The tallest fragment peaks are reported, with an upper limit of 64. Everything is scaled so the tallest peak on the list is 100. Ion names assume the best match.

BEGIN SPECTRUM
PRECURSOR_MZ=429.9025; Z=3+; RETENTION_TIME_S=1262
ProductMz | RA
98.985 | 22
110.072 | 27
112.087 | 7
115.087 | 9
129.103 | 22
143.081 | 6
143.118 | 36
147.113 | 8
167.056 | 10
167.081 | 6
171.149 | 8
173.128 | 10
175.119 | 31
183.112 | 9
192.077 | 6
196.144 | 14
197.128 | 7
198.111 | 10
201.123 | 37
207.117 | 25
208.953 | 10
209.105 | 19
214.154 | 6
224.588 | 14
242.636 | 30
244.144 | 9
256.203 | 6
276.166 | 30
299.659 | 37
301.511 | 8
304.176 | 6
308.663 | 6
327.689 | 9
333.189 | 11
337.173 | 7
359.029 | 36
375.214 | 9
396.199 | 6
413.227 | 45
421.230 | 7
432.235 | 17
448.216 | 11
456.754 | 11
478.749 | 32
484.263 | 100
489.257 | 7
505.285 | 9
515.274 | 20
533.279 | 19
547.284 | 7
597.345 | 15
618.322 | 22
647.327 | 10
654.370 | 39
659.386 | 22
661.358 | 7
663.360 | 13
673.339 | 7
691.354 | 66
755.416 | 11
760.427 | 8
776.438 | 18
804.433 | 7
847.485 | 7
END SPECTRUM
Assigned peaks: 175.119: y1; 276.166: y2; 413.227: y3; 207.117: y3^2; 484.263: y4; 242.636: y4^2; 597.345: y5; 654.370: y6; 327.689: y6^2; 755.416: y7; 304.176: b2; 375.214: b3; 432.235: b4; 533.279: b5; 691.354: b7; 804.433: b8; 396.199: y3-NH3; 198.111: y3-H2O^2; 515.274: b5-H2O; 308.663: b6-H2O^2; 673.339: b7-H2O; 337.173: b7-H2O^2; 505.285: a5; 663.360: a7; 776.438: a8; 209.105: internal AH; 110.072: immonium H; 112.087: immonium R-NH3
Shortlist:
1) RFAGTTGIAHTR - 99%
Modifications: none
Chemical formula: C55H90N20O16
Theoretical neutral mass: 1286.6844 Da
Bond coverage: 10 of 11
From protein: Glutamine--fructose-6-phosphate aminotransferase [isomerizing] (glmS, A0ABY6I5J6)
Protein's organism: Streptomyces peucetius
Measured neutral mass: 1286.686 Da

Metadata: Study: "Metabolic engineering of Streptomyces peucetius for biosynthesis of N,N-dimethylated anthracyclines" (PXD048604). Organism: Streptomyces peucetius subsp. caesius. The industrial Streptomyces peucetius strain G001 was engineered with aclarubicin and rhodomycin pathway genes and a dnrS deletion to produce N,N-dimethylated anthracyclines. Label-free quantitative proteomics of the engineered strain MAG304, grown in E1 medium and harvested after 2, 3 or 4 days, was used to check whether the P450 DoxA is abundant enough. Protease: trypsin. Spectra were acquired by HCD fragmentation; the instrument was Q Exactive HF.